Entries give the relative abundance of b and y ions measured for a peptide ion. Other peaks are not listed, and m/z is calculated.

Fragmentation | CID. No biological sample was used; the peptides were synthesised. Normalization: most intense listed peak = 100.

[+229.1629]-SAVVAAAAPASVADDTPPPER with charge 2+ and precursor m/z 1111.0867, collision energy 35
317.202 1 b1
388.239 11 b2
401.214 1 y3
487.308 26 b3
498.267 2 y4
586.376 26 b4
595.320 14 y5
657.413 38 b5
696.367 38 y6
728.450 43 b6
799.488 61 b7
811.394 18 y7
870.525 74 b8
926.421 3 y8
997.458 7 y9
1038.615 2 b10
1096.527 3 y10
1125.646 1 b11
1183.559 6 y11
1224.715 2 b12
1254.596 3 y12
1295.752 2 b13
1351.649 100 y13
1410.779 11 b14
1422.686 40 y14
1493.723 31 y15
1525.806 27 b15
1564.760 24 y16
1626.854 9 b16
1635.797 20 y17
1734.866 12 y18
1833.934 2 y19
1904.971 3 y20

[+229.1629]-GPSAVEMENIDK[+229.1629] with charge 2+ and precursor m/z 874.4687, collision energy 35
287.192 4 b1
376.276 100 y1
471.276 8 b3
489.760 1 y6++
491.303 17 y2
542.314 25 b4
604.387 8 y3
641.382 26 b5
718.430 28 y4
731.376 6 y11++
770.425 38 b6
847.472 24 y5
901.465 11 b7
978.513 27 y6
1030.508 25 b8
1107.555 24 y7
1144.551 14 b9
1206.624 16 y8
1257.635 14 b10
1277.661 7 y9
1364.693 2 y10
1372.662 94 b11
1461.746 13 y11

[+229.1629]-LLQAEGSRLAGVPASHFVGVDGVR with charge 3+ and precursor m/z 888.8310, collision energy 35
331.209 30 y3
343.254 5 b1
446.236 5 y4
456.338 5 b2
493.264 1 y9++
536.780 1 y10++
542.819 8 b8++
545.304 2 y5
572.299 1 y11++
584.397 7 b3
599.361 2 b9++
602.326 6 y6
620.825 11 y12++
634.880 4 b10++
655.434 8 b4
663.391 11 b11++
698.870 7 y14++
701.394 6 y7
712.925 22 b12++
734.389 3 y15++
761.451 3 b13++
784.477 15 b5
796.970 2 b14++
840.486 12 b15++
841.498 7 b6
848.462 9 y8
868.981 13 y17++
909.015 10 b16++
912.497 2 y18++
928.530 2 b7
941.008 13 y19++
982.549 11 b17++
985.521 4 y9
1005.529 3 y20++
1032.084 18 b18++
1041.048 4 y21++
1060.594 6 b19++
1072.553 3 y10
1084.631 1 b8
1105.077 10 y22++
1110.129 5 b20++
1143.591 4 y11
1161.619 26 y23++
1167.642 100 b21++
1196.153 4 b22++
1240.643 21 y12
1245.687 9 b23++
1268.752 2 b10
1325.774 2 b11
1396.733 4 y14
1424.842 12 b12
1467.770 1 y15
1580.854 2 y16
1679.964 1 b15

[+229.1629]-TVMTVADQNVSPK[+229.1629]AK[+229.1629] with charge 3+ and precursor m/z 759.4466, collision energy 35
331.218 11 b1
376.276 12 y1
402.789 4 y3++
430.286 15 b2
447.313 11 y2
451.315 53 y4++
494.831 47 y5++
544.366 10 y6++
561.327 18 b3
601.387 12 y7++
662.374 31 b4
665.416 100 y8++
722.930 9 y9++
761.443 6 b5
804.571 5 y3
807.983 11 y11++
832.480 26 b6
858.506 20 y12++
901.624 62 y4
915.513 8 b13++
924.027 28 y13++
947.507 66 b7
951.032 13 b14++
973.561 21 y14++
988.656 57 y5
1075.566 11 b8
1087.724 7 y6
1189.608 11 b9
1201.767 5 y7
1288.677 12 b10
1329.825 2 y8
1375.709 7 b11
1444.852 2 y9
1515.890 2 y10

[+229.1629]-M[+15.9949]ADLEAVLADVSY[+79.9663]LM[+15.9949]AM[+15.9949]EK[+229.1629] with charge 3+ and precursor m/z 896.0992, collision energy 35
362.199 1 y4++
376.276 56 y1
377.206 13 b1
448.243 4 b2
492.259 11 y6++
505.318 48 y2
563.270 7 b3
613.774 9 y7++
652.354 50 y3
657.290 24 y8++
676.354 9 b4
706.824 21 y9++
723.391 78 y4
764.337 23 y10++
799.856 17 y11++
805.396 27 b5
856.398 45 y12++
870.426 83 y5
876.433 77 b6
905.932 4 y13++
941.451 5 y14++
975.502 100 b7
983.510 95 y6
1005.972 6 y15++
1062.514 5 y16++
1088.586 43 b8
1120.027 5 y17++
1155.546 5 y18++
1159.623 56 b9
1226.540 29 y7
1274.650 33 b10
1313.572 49 y8
1373.718 44 b11
1412.640 4 y9
1460.750 9 b12
1527.667 7 y10
1598.704 2 y11
1703.780 12 b13
1816.864 5 b14
1963.900 2 b15

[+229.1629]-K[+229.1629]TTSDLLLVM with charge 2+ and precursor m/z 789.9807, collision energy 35
496.295 14 b5++
552.837 11 b6++
609.379 47 b7++
665.921 100 b8++
715.455 51 b9++
991.582 2 b5
1104.667 1 b6
1217.751 3 b7
1330.835 2 b8

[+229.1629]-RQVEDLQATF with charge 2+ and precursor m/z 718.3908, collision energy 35
267.134 5 y2
338.171 1 y3
386.271 7 b1
429.238 84 b5++
466.230 2 y4
485.780 12 b6++
514.330 2 b2
549.809 99 b7++
579.314 7 y5
585.327 100 b8++
613.398 47 b3
635.851 69 b9++
694.341 1 y6
742.441 11 b4
857.468 54 b5
970.552 14 b6
1098.610 18 b7
1169.648 16 b8
1270.695 1 b9

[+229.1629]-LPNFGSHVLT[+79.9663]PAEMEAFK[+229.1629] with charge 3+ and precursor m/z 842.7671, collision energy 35
297.694 4 y3++
343.254 18 b1
376.276 31 y1
427.736 19 y5++
440.307 4 b2
491.769 45 b7++
492.257 23 y6++
523.344 25 y2
527.776 23 y7++
541.303 65 b8++
554.350 7 b3
576.302 17 y8++
594.381 27 y3
597.845 23 b9++
666.809 5 y9++
688.352 9 b10++
701.418 8 b4
723.424 37 y4
736.879 9 b11++
758.440 25 b5
772.397 38 b12++
845.472 11 b6
854.464 35 y5
884.931 7 y13++
902.439 20 b14++
913.441 6 y14++
966.960 21 b15++
982.531 16 b7
983.507 26 y6
986.976 8 y15++
1002.479 27 b16++
1043.997 19 y16++
1054.544 11 y7
1076.013 8 b17++
1081.599 13 b8
1092.524 14 y17++
1151.597 100 y8
1194.683 9 b9
1332.611 6 y9
1375.697 1 b10
1445.695 8 y10
1472.750 5 b11
1544.763 1 y11

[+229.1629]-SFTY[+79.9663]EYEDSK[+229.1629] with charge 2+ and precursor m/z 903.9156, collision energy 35
317.202 9 b1
376.276 9 y1
463.308 100 y2
464.271 21 b2
565.318 6 b3
578.335 20 y3
707.377 10 y4
808.348 4 b4
870.441 18 y5
937.391 14 b5
999.483 8 y6
1100.454 10 b6
1229.496 21 b7
1242.513 8 y7
1343.561 15 y8
1344.523 91 b8
1431.555 3 b9
1490.629 10 y9

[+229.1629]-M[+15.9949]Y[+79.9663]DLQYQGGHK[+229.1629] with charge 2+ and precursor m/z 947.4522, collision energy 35
376.276 29 y1
377.206 6 b1
513.335 10 y2
570.356 10 y3
620.235 3 b2
627.378 40 y4
637.838 3 y9++
735.262 61 b3
755.436 13 y5
759.818 3 b10++
848.346 13 b4
918.500 46 y6
976.405 19 b5
1046.558 13 y7
1139.468 12 b6
1159.642 100 y8
1267.527 22 b7
1274.669 7 y9
1324.548 5 b8
1381.570 7 b9
1517.699 4 y10
1518.629 19 b10

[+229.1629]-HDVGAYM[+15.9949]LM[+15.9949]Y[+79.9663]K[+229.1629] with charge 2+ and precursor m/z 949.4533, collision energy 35
367.229 13 b1
376.276 15 y1
482.256 100 b2
581.324 51 b3
619.305 14 y2
638.346 16 b4
640.304 1 b9++
708.829 2 y9++
709.383 28 b5
761.819 1 b10++
766.341 11 y3
872.446 45 b6
879.425 23 y4
1019.482 15 b7
1026.460 15 y5
1132.566 15 b8
1189.524 16 y6
1260.561 10 y7
1279.601 7 b9
1317.582 40 y8
1416.651 44 y9
1522.631 4 b10
1531.677 16 y10

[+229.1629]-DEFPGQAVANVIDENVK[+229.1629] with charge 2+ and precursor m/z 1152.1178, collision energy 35
345.197 19 b1
376.276 26 y1
474.240 61 b2
475.344 20 y2
589.387 28 y3
621.308 87 b3
718.361 99 b4
775.382 12 b5
793.441 3 y13++
833.457 50 y5
841.967 10 y14++
903.441 51 b6
915.502 6 y15++
946.541 61 y6
974.478 55 b7
980.023 1 y16++
1045.609 31 y7
1073.547 82 b8
1159.652 17 y8
1230.689 79 y9
1258.627 29 b10
1329.758 44 y10
1357.695 35 b11
1400.795 38 y11
1470.779 24 b12
1528.853 6 y12
1585.806 75 b13
1682.927 100 y14
1714.849 10 b14
1828.891 9 b15
1829.996 23 y15
1927.960 17 b16
1959.038 8 y16

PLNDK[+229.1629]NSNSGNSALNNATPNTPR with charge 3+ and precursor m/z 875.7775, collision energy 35
272.172 3 y2
373.219 3 y3
440.214 5 b4
487.262 3 y4
549.289 5 y10++
556.799 5 b8++
584.315 100 y5
584.807 36 y11++
685.363 44 y6
729.363 13 b12++
756.400 36 y7
757.371 13 y15++
764.881 10 b13++
797.472 8 b5
814.393 15 y16++
821.423 13 b14++
911.515 10 b6
935.466 18 b16++
970.985 21 b17++
984.486 38 y9
998.547 5 b7
1021.509 31 b18++
1093.559 10 y19++
1097.570 23 y10
1112.590 5 b8
1127.057 8 b20++
1151.073 10 y20++
1168.607 13 y11
1199.622 5 b9
1208.094 5 y21++
1255.639 5 y12
1256.643 8 b10
1264.636 3 y22++
1370.686 5 b11
1426.703 3 y14
1513.735 3 y15